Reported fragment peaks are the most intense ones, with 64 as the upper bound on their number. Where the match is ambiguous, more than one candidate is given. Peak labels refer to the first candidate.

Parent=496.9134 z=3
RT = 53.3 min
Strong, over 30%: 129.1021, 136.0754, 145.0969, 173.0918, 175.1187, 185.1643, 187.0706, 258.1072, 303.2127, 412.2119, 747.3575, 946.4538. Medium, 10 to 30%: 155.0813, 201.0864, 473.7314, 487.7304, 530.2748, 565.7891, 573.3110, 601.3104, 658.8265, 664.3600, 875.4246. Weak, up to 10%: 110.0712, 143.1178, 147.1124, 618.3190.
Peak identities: [(147.1124, "y_1 +K"), (303.2127, "y_2 +R"), (618.3190, "y_5 +EAD"), (747.3575, "y_6 +E"), (875.4246, "y_7 +Q"), (946.4538, "y_8 +A"), (473.7314, "y_8^2"), (530.2748, "y_9^2 +I"), (565.7891, "y_10^2 +A"), (601.3104, "y_11^2 +A"), (658.8265, "y_12^2 +D"), (173.0918, "b_2 +AT"), (129.1021, "y_1-H2O"), (155.0813, "b_2-H2O"), (145.0969, "a_2"), (187.0706, "DA internal"), (201.0864, "EA internal"), (258.1072, "QE internal")]
Best hit: ATDAAIAQEEADRK
Certainty: medium, 65%
Lower-ranked matches: ATDAALAQEEADRK - very low, 30%

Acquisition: The sample material stems from Pseudomonas putida KT2440. Sample conditions: strain: PaW85 (KT2440 isogenic); material: whole cells; genotype: wild type; medium: M9 glucose + casamino acids; time: mid-log phase. Digestion of the proteins employed trypsin. MS/MS acquired on LTQ Orbitrap XL.